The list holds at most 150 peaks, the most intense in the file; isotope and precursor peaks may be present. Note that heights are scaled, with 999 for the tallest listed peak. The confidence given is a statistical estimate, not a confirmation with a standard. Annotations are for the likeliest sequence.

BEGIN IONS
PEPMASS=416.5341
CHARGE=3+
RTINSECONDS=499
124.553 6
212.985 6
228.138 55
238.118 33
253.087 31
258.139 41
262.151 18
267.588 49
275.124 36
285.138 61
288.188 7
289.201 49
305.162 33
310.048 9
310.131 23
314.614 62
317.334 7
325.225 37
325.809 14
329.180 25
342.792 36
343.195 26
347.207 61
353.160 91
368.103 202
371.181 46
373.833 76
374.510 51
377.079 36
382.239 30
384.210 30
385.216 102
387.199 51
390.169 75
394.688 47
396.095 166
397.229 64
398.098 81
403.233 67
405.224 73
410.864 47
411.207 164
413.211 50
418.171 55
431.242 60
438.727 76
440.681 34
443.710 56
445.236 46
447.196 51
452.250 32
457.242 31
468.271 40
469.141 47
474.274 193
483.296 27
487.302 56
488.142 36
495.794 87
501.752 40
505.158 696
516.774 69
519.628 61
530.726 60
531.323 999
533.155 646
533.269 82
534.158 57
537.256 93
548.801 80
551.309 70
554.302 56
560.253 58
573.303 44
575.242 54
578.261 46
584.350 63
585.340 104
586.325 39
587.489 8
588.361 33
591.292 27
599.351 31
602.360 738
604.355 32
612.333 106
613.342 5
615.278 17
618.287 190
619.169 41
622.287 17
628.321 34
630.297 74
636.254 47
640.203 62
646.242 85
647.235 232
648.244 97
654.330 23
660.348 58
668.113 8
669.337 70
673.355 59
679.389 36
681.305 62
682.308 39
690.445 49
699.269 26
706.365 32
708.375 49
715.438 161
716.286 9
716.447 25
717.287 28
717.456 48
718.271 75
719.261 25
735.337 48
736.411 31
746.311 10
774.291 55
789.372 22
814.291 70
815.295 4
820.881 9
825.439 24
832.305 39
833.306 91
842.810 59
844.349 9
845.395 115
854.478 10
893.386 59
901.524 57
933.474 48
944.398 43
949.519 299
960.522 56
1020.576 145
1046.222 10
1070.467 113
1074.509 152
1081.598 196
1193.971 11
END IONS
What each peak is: 531.323 y4; 602.360 y5; 505.158 a4; 533.155 b4; 368.103 a3; 396.095 b3; 715.438 y6; 585.340 y5-NH3; 385.216 int DLR; 646.242 b5; 814.291 b7-H2O; 584.350 y5-H2O; 314.614 b5-H2O++; 534.158 b4 M+1; 410.864 precursor-NH3+++; 832.305 b7; 699.269 b6-H2O; 716.447 y6 M+1; 815.295 b7-H2O M+1
First choice: C(pyrocam)DHHIADLRK - tentative

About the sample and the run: The material is from Mus musculus. Conditions of this sample: extract: BONCAT-labelled protein enrichment (DBCO beads). The digestion used trypsin. MS instrument: timsTOF Pro.